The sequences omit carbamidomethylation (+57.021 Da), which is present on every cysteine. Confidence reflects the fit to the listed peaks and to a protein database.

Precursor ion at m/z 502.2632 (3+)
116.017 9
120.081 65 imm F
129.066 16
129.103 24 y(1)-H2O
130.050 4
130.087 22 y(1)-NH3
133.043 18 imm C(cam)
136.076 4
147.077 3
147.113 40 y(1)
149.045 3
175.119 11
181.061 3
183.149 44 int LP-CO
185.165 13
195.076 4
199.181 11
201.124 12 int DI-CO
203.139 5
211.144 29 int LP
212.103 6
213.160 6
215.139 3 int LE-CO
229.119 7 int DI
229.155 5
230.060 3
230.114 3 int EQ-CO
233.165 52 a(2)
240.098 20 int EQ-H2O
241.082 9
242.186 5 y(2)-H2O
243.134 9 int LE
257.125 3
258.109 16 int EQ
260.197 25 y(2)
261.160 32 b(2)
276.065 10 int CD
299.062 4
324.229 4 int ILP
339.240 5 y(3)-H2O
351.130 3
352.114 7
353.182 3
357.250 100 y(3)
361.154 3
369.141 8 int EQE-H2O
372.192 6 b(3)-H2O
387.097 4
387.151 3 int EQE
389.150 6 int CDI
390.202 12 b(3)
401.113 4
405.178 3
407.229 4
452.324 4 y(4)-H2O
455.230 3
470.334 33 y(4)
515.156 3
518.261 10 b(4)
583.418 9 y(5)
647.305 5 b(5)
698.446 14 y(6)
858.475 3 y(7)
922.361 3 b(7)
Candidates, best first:
1. FLEQECDILPLK (99%)
Elemental formula: C68H109N15O21S | Precursor error: +2.3 ppm | Intensity explained: 81% | Bonds covered: 10 of 11 | From protein: Pulmonary surfactant-associated protein B (Sftpb, P50405) | Protein's organism: Mus musculus | Neutral mass: 1503.768 Da

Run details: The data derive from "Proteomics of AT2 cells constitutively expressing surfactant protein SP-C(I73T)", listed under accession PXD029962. The sample was sourced from Mus musculus. Conditions of this sample: strain: C57BL/6J; material: isolated lung alveolar type 2 cells; genotype: Sftpc I73T knock-in with Emc3 deletion in AT2 cells (I73T/CreERT;Emc3 flox/flox). Cleaved with trypsin. Instrument used: Q Exactive HF. Fragmentation used: HCD.